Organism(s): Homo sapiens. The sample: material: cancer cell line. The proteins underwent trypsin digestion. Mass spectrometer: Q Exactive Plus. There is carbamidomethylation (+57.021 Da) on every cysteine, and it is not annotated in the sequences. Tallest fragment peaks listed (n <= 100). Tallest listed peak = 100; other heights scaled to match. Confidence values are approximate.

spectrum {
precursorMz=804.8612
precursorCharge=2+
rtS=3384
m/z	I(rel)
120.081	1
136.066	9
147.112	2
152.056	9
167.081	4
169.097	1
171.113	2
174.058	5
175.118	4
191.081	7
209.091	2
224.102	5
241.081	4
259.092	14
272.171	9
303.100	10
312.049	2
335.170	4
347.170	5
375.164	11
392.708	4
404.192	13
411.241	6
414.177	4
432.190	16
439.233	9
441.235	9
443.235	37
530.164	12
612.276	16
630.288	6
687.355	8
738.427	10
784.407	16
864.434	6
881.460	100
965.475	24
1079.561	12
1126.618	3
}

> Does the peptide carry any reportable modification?
Yes, it carries cyclisation to pyroglutamate on the N-terminus and phosphorylation on S3.

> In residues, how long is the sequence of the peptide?
Peptide length = 15 residues.

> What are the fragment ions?
imm(F) 120.081, y1 175.118, b2-H2O 191.081, b2 209.091, b4-H3PO4 375.164, y7^2 392.708, b5-H3PO4 432.190, int. PPPF 439.233, y8^2 441.235, y4 443.235, b5 530.164, b7-H3PO4 630.288, y6 687.355, y7 784.407, y8-NH3 864.434, y8 881.460, y9-NH3 965.475, y10 1079.561

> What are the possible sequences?
1. [Gln->pyro-Glu]-QPS[Phospho]PGPTPPPFPGNR, probability 99%

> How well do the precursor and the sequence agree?
Calculated m/z 804.8640 implies an error of -3.4 ppm.